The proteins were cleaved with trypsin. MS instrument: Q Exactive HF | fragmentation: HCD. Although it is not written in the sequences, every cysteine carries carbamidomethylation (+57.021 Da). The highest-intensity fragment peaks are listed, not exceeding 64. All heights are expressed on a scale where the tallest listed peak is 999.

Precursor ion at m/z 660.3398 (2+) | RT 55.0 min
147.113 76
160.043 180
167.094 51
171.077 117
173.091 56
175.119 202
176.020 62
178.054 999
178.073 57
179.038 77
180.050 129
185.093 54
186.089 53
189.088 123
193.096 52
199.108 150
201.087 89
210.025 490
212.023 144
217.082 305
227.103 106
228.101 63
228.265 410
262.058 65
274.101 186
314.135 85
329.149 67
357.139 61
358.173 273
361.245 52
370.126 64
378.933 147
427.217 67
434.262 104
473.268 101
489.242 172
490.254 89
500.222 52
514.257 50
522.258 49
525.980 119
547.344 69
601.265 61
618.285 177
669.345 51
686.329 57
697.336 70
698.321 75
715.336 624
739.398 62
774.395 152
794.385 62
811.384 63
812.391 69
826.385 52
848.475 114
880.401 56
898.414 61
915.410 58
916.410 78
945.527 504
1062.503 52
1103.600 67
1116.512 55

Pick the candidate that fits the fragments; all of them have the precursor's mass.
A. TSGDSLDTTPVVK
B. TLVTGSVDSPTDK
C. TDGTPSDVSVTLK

C: TDGTPSDVSVTLK.

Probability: 99%
Interpreted peaks:
147.113	y1
189.088	a2
217.082	b2
274.101	b3
357.139	b4-H2O
361.245	y3
473.268	y9(2+)
547.344	y5
848.475	y8
945.527	y9
1103.600	y11